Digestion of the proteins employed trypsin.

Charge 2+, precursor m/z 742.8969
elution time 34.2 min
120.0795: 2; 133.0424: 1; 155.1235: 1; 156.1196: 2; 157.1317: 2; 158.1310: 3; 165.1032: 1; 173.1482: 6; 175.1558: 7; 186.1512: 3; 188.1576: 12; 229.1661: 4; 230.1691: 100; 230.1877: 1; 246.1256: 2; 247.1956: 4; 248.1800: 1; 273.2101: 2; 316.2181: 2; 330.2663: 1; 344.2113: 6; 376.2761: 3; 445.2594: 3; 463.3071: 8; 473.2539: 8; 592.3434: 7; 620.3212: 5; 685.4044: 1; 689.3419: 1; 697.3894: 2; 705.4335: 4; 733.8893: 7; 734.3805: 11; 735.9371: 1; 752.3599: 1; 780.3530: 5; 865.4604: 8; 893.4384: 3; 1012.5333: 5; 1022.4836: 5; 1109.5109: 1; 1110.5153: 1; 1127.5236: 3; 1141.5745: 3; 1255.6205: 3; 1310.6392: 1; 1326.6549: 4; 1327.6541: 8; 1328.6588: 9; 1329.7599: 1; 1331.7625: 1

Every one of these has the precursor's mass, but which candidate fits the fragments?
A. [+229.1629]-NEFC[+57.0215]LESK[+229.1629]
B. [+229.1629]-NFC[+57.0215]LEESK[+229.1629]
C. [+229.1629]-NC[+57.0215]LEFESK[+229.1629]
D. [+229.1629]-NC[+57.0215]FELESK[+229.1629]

A fits best. b and y ions that find a matching peak: 14 for A, 8 for B, 8 for C and 10 for D.

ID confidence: 99%
Peak labels:
  376.2761 y_1 +K[+229.1629]
  463.3071 y_2 +S
  592.3434 y_3 +E
  705.4335 y_4 +L
  865.4604 y_5 +C[+57.0215]
  1012.5333 y_6 +F
  1141.5745 y_7 +E
  344.2113 b_1 +[+229.1629]-N
  473.2539 b_2 +E
  620.3212 b_3 +F
  780.3530 b_4 +C[+57.0215]
  893.4384 b_5 +L
  1022.4836 b_6 +E
  1109.5109 b_7 +S
  316.2181 a_1
  445.2594 a_2
  752.3599 a_4
  733.8893 prec-H2O++
  734.3805 prec-NH3++
  120.0795 imm(F)
  133.0424 imm(C(cam))
  230.1691 tag ion
  1110.5153 b_7 M+1